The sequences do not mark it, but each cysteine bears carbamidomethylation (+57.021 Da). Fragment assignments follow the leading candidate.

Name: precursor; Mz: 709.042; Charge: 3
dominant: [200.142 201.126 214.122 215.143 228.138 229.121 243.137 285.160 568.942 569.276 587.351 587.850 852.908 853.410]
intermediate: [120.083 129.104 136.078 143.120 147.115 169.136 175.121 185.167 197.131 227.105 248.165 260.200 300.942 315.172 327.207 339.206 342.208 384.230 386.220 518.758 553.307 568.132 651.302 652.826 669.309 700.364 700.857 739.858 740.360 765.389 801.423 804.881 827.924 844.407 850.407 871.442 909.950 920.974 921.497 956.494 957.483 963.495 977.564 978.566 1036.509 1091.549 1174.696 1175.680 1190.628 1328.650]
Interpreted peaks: 175.121 -> y_1+ +R | 386.220 -> y_3+ +PN | 1328.650 -> y_11+ | 827.924 -> y_15++ | 871.442 -> y_16++ +S | 920.974 -> y_17++ +V | 956.494 -> y_18++ +A | 214.122 -> b_2+ +VN | 285.160 -> b_3+ +A | 384.230 -> b_4+ +V | 120.083 -> imm. F
Candidate peptides:
1) VNAVSGGLVETEALDHFPNR, 90%
Modifications: none
Molecular formula: C92H145N27O31
Matched intensity: 12%
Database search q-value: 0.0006
Measured neutral mass: 2124.104 Da

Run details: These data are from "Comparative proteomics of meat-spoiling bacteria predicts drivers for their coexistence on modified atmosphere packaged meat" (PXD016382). Recorded for this sample: material: bacterial cells; medium: meat simulation medium; time: exponential growth phase. The proteins had been digested by trypsin. Spectra were acquired by HCD fragmentation; the instrument was Q Exactive HF-X.